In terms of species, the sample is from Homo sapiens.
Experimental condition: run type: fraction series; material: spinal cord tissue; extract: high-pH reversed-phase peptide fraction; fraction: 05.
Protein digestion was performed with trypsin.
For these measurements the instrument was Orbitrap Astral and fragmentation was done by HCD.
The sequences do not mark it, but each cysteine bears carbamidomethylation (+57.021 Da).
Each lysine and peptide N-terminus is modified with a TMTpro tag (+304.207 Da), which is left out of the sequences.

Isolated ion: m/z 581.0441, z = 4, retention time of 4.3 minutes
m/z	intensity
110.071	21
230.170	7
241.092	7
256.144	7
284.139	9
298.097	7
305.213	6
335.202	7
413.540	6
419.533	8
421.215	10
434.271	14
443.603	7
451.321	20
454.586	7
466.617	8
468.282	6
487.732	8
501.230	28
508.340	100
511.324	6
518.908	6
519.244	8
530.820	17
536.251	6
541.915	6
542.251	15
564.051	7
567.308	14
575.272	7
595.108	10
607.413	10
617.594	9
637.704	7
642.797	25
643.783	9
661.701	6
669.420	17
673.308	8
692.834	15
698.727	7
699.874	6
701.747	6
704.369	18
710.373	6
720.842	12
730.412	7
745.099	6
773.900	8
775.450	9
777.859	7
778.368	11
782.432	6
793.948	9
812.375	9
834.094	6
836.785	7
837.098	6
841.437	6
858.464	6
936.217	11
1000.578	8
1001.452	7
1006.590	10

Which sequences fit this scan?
{"FDHHCPWVGNCVGK": 0.99}

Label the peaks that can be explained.
508.34: y2
501.23: b5++
642.80: b7++
110.07: H immonium
451.32: y1
704.37: b3
567.31: b2
720.84: b9++
778.37: b10++ M+1
421.22: b4++
607.41: y3
284.14: internal PW
519.24: b10+++ M+1
777.86: b10++
1001.45: b5
256.14: internal PW-CO
298.10: internal HC
518.91: b10+++
841.44: b4
305.21: intact tag